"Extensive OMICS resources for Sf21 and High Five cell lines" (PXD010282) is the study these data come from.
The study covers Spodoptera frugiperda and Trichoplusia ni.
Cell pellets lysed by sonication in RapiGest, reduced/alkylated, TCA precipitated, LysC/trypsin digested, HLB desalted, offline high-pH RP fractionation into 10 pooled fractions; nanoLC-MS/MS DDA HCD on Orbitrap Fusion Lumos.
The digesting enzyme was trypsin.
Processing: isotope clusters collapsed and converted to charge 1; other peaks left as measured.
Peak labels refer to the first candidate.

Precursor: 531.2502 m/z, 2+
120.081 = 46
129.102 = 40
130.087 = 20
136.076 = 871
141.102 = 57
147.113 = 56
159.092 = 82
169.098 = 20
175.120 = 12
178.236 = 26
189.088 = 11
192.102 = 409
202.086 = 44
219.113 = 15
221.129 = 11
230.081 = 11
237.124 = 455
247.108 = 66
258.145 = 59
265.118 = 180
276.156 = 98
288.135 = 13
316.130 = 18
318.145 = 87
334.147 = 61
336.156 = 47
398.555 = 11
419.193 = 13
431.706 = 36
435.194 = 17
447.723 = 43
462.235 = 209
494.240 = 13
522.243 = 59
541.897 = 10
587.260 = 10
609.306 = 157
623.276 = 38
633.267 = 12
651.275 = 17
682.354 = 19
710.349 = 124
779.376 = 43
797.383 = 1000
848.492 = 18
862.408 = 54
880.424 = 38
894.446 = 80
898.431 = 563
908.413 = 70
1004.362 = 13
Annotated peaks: 797.383 [y6+] | 136.076 [imm. Y] | 898.431 [y7+] | 237.124 [a2+] | 462.235 [y3+] | 265.118 [b2+] | 609.306 [y4+] | 710.349 [y5+] | 276.156 [y2+] | 318.145 [internal-STF-H2O] | 159.092 [imm. W] | 247.108 [b2-H2O+] | 258.145 [y2-H2O+] | 522.243 [parent-H2O++] | 147.113 [y1+] | 336.156 [internal-STF] | 120.081 [imm. F] | 779.376 [y6-H2O+] | 129.102 [y1-H2O+] | 880.424 [y7-H2O+] | 130.087 [y1-NH3+] | 316.130 [internal-WE] | 288.135 [internal-WE-CO] | 189.088 [internal-TS]
Assignment: YTSTFWEK (firm)
Modified residues: none; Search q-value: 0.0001